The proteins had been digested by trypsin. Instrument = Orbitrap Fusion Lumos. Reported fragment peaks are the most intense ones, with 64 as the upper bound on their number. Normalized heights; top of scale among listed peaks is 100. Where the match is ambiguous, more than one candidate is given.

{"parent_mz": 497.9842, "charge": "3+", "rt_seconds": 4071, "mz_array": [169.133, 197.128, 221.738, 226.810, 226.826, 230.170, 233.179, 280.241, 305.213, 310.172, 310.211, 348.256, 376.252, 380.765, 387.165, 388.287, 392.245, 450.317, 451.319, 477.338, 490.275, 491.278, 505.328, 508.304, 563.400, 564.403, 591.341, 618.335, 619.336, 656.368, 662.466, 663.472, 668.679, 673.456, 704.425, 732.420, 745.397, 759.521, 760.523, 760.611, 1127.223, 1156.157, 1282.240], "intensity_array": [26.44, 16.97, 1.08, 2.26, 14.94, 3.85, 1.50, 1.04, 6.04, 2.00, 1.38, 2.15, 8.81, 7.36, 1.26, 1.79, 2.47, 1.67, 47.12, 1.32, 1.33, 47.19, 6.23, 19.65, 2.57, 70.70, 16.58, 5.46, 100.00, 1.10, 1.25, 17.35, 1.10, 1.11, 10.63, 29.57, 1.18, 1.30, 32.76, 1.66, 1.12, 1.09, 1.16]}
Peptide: [TMTpro]-ADQIPVLK[TMTpro] (99%)
Modifications: a TMTpro tag on the N-terminus and a TMTpro tag on K8
Calculated mass: 1490.9318 Da
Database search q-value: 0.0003
Neutral mass: 1490.931 Da
Stretches of unproven order: none
Peaks accounted for: PV-CO internal 169.133; PV internal 197.128; whole tag 305.213; IPV internal 310.211; a1 348.256; b1 376.252; y4^2 380.765; y1 451.319; b2 491.278; y2 564.403; a3 591.341; b3 619.336; y3 663.472; a4 704.425; b4 732.420; y4 760.523